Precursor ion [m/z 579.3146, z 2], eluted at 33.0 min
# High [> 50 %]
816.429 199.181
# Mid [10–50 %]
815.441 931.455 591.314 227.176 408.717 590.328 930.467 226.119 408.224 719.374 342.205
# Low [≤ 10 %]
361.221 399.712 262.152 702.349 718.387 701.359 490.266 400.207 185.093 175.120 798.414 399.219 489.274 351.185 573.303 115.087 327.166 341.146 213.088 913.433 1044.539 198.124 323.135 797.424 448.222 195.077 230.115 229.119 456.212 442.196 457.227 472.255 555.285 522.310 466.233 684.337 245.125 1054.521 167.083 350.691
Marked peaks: {"175.12": "y1", "262.15": "y2", "361.22": "y3", "490.27": "y4", "591.31": "y5", "719.37": "y6", "816.43": "y7", "408.72": "y7++", "931.46": "y8", "466.23": "y8++", "1044.54": "y9", "227.18": "b2", "342.21": "b3", "245.13": "y2-NH3", "472.26": "y4-H2O", "573.30": "y5-H2O", "701.36": "y6-H2O", "702.35": "y6-NH3", "351.19": "y6-H2O++", "798.41": "y7-H2O", "399.71": "y7-H2O++", "400.21": "y7-NH3++", "457.23": "y8-H2O++", "199.18": "a2", "185.09": "int(DP-CO)", "198.12": "int(PQ-CO)", "213.09": "int(DP)", "226.12": "int(PQ)", "229.12": "int(ID)", "230.12": "int(QT)", "327.17": "int(PQT)", "341.15": "int(DPQ)", "442.20": "int(DPQT)", "456.21": "int(PQTQ[Deamidated])", "555.29": "int(PQTQ[Deamidated]V)"}
Peptide call: LIDPQTQ[Deamidated]VSR, 85%; LIDPQ[Deamidated]TQVSR, 15%
Positional isomers that this scan does not fully resolve.
Source protein: DCC-interacting protein 13-beta (APPL2, Q8NEU8)
Position in protein: 546-555
Organism: Homo sapiens

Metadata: Taxon: Homo sapiens. Enzymatic digestion was performed using trypsin. How were the ions fragmented? By HCD.